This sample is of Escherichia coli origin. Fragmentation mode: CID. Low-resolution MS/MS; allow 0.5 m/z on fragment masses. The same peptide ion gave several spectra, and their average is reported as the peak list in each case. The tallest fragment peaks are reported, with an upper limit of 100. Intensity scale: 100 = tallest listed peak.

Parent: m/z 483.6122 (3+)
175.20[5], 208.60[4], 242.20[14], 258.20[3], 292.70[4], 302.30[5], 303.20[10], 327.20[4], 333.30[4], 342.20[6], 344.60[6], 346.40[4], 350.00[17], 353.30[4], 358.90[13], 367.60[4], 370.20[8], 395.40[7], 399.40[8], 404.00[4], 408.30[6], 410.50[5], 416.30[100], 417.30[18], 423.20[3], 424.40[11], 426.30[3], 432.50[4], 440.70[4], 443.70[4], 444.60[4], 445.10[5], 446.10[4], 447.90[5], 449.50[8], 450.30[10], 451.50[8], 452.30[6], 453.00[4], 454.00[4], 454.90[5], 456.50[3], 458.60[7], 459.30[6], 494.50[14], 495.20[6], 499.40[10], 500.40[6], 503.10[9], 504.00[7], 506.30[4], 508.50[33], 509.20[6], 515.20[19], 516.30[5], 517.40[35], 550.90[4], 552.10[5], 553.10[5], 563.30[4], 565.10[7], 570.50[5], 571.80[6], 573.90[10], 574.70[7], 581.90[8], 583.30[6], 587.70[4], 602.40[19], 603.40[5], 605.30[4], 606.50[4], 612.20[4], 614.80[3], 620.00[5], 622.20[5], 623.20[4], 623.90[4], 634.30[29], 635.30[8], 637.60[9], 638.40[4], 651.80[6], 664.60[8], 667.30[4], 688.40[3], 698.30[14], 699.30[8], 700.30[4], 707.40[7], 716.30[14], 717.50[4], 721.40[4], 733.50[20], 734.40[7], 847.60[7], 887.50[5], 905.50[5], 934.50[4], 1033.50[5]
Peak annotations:
ion	m/z
y1	175.20
y2	303.20
y6-H2O++	350.00
y6++	358.90
y3	416.30
y3 isotope	417.30
b8++	424.40
b4	506.30
b10-H2O++	508.50
y4	515.20
y4 isotope	516.30
b10++	517.40
b5	563.30
b11++	573.90
y5	602.40
y5 isotope	603.40
b6	634.30
b6 isotope	635.30
y6	716.30
b7	733.50
b7 isotope	734.40
b8	847.60
b9	934.50
b10	1033.50
Peptide matches:
1. KYTLGAVNSVIQR (near certain)
Calculated monoisotopic mass: 1447.8147 Da
Bond coverage: 9 of 12
Source protein: Cystathionine beta-lyase MetC (metC, P06721)
Residues: 18-30
Protein's organism: Escherichia coli